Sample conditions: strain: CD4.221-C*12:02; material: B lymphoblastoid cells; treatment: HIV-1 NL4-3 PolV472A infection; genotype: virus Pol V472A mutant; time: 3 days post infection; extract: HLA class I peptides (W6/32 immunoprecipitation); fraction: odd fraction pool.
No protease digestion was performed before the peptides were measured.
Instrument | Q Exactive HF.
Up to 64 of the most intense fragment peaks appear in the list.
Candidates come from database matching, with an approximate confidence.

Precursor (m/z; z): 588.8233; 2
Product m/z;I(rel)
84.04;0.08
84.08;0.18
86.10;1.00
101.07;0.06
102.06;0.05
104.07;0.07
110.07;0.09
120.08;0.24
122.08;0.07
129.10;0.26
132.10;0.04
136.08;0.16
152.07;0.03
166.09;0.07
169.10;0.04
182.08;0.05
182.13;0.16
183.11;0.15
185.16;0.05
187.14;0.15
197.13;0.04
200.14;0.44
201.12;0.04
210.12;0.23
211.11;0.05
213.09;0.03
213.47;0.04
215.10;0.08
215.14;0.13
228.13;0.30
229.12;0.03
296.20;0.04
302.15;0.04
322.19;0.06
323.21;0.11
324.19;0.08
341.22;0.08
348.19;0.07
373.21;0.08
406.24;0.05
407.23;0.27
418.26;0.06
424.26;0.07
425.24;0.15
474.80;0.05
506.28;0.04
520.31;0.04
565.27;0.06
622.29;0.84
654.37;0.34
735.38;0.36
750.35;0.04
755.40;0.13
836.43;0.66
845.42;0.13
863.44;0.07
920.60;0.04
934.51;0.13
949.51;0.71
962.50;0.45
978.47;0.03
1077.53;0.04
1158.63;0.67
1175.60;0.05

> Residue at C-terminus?
The residue is phenylalanine (F).

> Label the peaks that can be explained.
166.09 y1 +F, 322.19 y2 +R, 565.27 y4 +NE, 622.29 y5 +G, 735.38 y6 +I, 836.43 y7 +T, 949.51 y8 +I, 228.13 b2 +QV, 341.22 b3 +I, 506.28 b9^2+, 210.12 b2-H2O, 211.11 b2-NH3, 323.21 b3-H2O, 324.19 b3-NH3, 424.26 b4-H2O, 425.24 b4-NH3, 101.07 a1, 200.14 a2, 187.14 int IT-CO, 197.13 int IT-H2O, 215.14 int IT, 84.04 immonium E-H2O, 86.10 immonium L/I, 102.06 immonium E, 120.08 immonium F

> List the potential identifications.
QVITIGNERF
Confidence: 0.99

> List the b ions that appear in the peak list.
b2, b3 and b9.

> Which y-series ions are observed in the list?
y1, y2, y4, y5, y6, y7 and y8.

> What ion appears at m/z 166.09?
m/z 166.09 is y1: the last residue (F), charge 1+.

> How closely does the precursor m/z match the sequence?
The expected m/z is 588.8222, making the error +1.8 ppm.